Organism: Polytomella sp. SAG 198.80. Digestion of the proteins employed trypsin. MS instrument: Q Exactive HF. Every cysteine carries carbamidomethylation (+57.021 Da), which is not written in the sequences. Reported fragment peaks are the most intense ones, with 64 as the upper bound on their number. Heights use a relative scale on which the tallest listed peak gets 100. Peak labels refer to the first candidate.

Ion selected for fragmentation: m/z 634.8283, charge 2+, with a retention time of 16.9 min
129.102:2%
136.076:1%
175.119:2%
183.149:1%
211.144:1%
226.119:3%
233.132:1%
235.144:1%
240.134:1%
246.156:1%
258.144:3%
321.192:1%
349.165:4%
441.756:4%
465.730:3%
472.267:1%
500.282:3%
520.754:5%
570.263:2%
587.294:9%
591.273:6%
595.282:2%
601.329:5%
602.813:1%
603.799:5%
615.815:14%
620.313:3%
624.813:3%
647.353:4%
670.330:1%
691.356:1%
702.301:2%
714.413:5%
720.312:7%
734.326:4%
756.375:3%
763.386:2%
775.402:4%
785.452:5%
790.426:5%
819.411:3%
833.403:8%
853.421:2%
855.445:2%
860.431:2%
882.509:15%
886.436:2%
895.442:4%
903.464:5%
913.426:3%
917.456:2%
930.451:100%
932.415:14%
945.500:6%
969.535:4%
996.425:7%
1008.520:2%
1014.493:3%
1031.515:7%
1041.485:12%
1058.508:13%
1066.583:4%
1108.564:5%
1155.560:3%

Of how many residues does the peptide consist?
Peptide length = 11 residues.

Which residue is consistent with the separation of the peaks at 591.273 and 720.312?
Gap of 129.039 observed, consistent with residue mass 129.043 for glutamate (E).

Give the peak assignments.
- 930.451: y8
- 1058.508: y9
- 1041.485: y9-NH3
- 833.403: y7
- 720.312: y6
- 591.273: y5
- 520.754: y9-H2O++
- 913.426: y8-NH3
- 1155.560: y10
- 226.119: PQ internal
- 465.730: y8++
- 175.119: y1
- 702.301: y6-H2O
- 246.156: y2
- 321.192: b3-H2O
- 211.144: b2
- 183.149: a2

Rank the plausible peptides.
LPQPLESEEAR
Estimated probability: 0.99

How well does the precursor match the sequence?
The error is +1.0 ppm, given a calculated m/z of 634.8277.

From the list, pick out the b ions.
b2.